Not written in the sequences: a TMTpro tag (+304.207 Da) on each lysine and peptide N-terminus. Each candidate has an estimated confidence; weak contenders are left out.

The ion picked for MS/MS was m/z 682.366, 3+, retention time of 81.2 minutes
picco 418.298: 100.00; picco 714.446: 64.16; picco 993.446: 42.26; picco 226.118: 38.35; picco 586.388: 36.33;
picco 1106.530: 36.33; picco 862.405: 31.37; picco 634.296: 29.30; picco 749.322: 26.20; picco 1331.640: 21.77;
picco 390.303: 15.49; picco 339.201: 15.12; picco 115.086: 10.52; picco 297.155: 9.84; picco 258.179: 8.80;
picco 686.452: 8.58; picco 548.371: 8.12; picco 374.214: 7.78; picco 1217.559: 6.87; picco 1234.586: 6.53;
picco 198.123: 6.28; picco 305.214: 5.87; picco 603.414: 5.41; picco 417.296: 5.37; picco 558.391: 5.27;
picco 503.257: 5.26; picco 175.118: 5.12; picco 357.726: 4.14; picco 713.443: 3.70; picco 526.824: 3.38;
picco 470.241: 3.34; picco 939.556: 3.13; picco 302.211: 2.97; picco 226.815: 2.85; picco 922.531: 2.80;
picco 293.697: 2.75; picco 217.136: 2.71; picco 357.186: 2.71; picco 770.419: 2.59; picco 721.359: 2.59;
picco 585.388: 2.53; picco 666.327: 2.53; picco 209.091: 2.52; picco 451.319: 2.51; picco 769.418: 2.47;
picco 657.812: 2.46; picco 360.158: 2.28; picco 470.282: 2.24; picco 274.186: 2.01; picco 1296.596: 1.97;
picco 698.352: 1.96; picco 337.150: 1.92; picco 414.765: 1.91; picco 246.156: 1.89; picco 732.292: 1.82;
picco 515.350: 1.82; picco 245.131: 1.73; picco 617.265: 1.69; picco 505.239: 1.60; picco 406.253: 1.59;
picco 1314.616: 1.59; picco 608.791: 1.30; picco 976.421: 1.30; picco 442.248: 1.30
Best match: IPAQPQLMLDMEQAR [0.99]
Modifications: only the fixed ones
Molecular formula: C82[13C]7H150N22[15N]2O26S2
Theoretical neutral mass: 2044.0770 Da
Intensity explained: 86%
Cleavages seen: 14 of 14
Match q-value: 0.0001
Precursor neutral mass: 2044.076 Da
Order not shown by the fragments: none
Assigned peaks:
picco 418.298: 100.00 (b(1)); picco 714.446: 64.16 (b(4)); picco 993.446: 42.26 (y(8)); picco 226.118: 38.35 (int. QP); picco 586.388: 36.33 (b(3));
picco 1106.530: 36.33 (y(9)); picco 862.405: 31.37 (y(7)); picco 634.296: 29.30 (y(5)); picco 749.322: 26.20 (y(6)); picco 1331.640: 21.77 (y(11));
picco 390.303: 15.49 (a(1)); picco 339.201: 15.12 (int. PQL); picco 115.086: 10.52 (n/a); picco 297.155: 9.84 (int. PAQ); picco 258.179: 8.80 (n/a);
picco 686.452: 8.58 (a(4)); picco 548.371: 8.12 (n/a); picco 374.214: 7.78 (y(3)); picco 1217.559: 6.87 (y(10)-NH3); picco 1234.586: 6.53 (y(10));
picco 198.123: 6.28 (int. QP-CO); picco 305.214: 5.87 (tag ion); picco 603.414: 5.41 (n/a); picco 417.296: 5.37 (n/a); picco 558.391: 5.27 (a(3));
picco 503.257: 5.26 (y(4)); picco 175.118: 5.12 (y(1)); picco 357.726: 4.14 (n/a); picco 713.443: 3.70 (n/a); picco 526.824: 3.38 (n/a);
picco 470.241: 3.34 (int. PQLM); picco 939.556: 3.13 (b(6)); picco 302.211: 2.97 (n/a); picco 226.815: 2.85 (n/a); picco 922.531: 2.80 (b(6)-NH3);
picco 293.697: 2.75 (n/a); picco 217.136: 2.71 (int. LM-CO); picco 357.186: 2.71 (y(3)-NH3); picco 770.419: 2.59 (n/a); picco 721.359: 2.59 (n/a);
picco 585.388: 2.53 (n/a); picco 666.327: 2.53 (y(11)^2); picco 209.091: 2.52 (n/a); picco 451.319: 2.51 (n/a); picco 769.418: 2.47 (n/a);
picco 657.812: 2.46 (y(11)-NH3^2); picco 360.158: 2.28 (int. MLD); picco 470.282: 2.24 (n/a); picco 274.186: 2.01 (n/a); picco 1296.596: 1.97 (n/a);
picco 698.352: 1.96 (int. PQLMLD); picco 337.150: 1.92 (n/a); picco 414.765: 1.91 (n/a); picco 246.156: 1.89 (y(2)); picco 732.292: 1.82 (y(6)-NH3);
picco 515.350: 1.82 (b(2)); picco 245.131: 1.73 (int. LM); picco 617.265: 1.69 (y(5)-NH3); picco 505.239: 1.60 (n/a); picco 406.253: 1.59 (n/a);
picco 1314.616: 1.59 (y(11)-NH3); picco 608.791: 1.30 (y(10)-H2O^2); picco 976.421: 1.30 (y(8)-NH3); picco 442.248: 1.30 (n/a)

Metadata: Proteolytic enzyme: trypsin. Source instrument: Orbitrap Fusion Lumos.